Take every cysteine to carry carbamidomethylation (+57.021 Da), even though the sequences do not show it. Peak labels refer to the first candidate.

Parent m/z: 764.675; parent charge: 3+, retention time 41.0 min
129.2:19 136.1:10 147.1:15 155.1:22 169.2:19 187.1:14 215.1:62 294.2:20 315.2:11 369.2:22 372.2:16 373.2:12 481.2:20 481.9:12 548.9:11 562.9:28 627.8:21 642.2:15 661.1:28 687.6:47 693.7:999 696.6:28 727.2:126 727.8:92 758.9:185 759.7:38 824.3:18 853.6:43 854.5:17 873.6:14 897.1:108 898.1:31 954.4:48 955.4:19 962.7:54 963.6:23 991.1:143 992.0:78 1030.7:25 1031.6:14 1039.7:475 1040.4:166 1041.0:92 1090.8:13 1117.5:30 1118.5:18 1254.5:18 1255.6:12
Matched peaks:
954.4: y10
1117.5: y11 +Y
1254.5: y12 +H
627.8: y12++
696.6: y13++ +H
853.6: y15++ +WQ
897.1: y16++ +S
962.7: y17++ +M
991.1: y18++ +G
1039.7: y19++ +P
693.7: y19+++
727.2: y20+++ +T
215.1: b2 +(+42.01)-AT
369.2: b4 +PG
1030.7: y19-H2O++
758.9: p-H2O+++
955.4: y10 13C
1118.5: y11 13C
1255.6: y12 13C
Ranking:
#1 (+42.01)-ATPGMSWQHHYYGSSTSGPAK (0.99)
PTMs: acetylation on the N-terminus
Monoisotopic mass: 2291.0066 Da
Matched intensity: 73%
Backbone bonds with an ion: 10 of 20
Source protein: Family with sequence similarity 184, member A (Fam184a, E9PW83)
Precursor neutral mass: 2291.003 Da
Order not fixed by the main ion series: W7-Q8, Y12-K21

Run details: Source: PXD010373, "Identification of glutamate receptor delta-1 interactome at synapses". The analysed material came from Mus musculus. Conditions of this sample: strain: Swiss; material: brain synaptic membrane fraction; time: postnatal day 15; extract: immunoprecipitation, on-bead tryptic digest. The enzyme used for digestion was trypsin. The peptide ions were fragmented by HCD; the mass spectrometer was Orbitrap Fusion Lumos. Low-resolution MS/MS; allow 0.5 m/z on fragment masses.